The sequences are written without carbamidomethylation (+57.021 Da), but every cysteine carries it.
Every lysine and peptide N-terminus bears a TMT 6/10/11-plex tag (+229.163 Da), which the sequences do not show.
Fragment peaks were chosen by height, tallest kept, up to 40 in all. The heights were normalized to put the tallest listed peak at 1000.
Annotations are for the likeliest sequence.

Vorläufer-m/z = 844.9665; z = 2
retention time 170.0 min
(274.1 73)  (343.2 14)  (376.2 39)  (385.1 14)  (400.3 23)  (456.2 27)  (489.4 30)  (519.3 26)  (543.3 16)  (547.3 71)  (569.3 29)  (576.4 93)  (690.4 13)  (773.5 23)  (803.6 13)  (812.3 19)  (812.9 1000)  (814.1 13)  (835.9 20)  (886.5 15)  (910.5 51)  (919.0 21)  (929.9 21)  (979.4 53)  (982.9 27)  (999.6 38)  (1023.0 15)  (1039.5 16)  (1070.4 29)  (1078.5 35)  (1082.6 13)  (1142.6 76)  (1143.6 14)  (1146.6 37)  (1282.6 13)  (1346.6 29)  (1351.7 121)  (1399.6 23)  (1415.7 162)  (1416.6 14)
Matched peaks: 274.1: y2 +VR, 543.3: y5 +PGD, 1142.6: y10, 1346.6: y12 +GF, 400.3: b2 +LG, 547.3: b3 +F, 773.5: b5 +PE, 886.5: b6 +I, 999.6: b7 +I, 1146.6: b8 +M(ox), 1415.7: b11 +PGD, 519.3: a3, 1143.6: y10 M+1, 1416.6: b11 M+1
Best match: LGFPEIIM(ox)PGDVR
Probability correct: 0.99
Alternatives: nothing close
PTMs: oxidation on M8
Elemental formula: C74[13C]4H126N17[15N]O21S
Mass error: +0.8 ppm
Matched intensity: 26%
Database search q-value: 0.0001
From protein: Dedicator of cytokinesis protein 2 (DOCK2, Q92608)
Position in protein: 411-423
Species: Homo sapiens
Measured neutral mass: 1687.918 Da
Residues the ladder does not order: P4-E5, P9-D11, V12-R13

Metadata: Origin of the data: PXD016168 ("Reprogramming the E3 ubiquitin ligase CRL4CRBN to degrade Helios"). The sample was obtained from Homo sapiens. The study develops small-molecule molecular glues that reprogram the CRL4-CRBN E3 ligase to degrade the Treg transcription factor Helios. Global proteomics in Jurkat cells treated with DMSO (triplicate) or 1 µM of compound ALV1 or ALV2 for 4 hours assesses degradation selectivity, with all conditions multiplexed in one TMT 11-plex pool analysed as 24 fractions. Sample details: run type: fraction series; strain: Jurkat; material: cells; health: T-cell acute lymphoblastic leukemia cell line; time: 4 hours; tmt channels: vehicle (DMSO) x3, ALV1 1 µM, ALV2 1 µM; fraction: 6. Cleavage enzyme: trypsin. Acquisition: CID on Orbitrap Fusion Lumos. Fragment masses are of low resolution, good to about 0.5 m/z.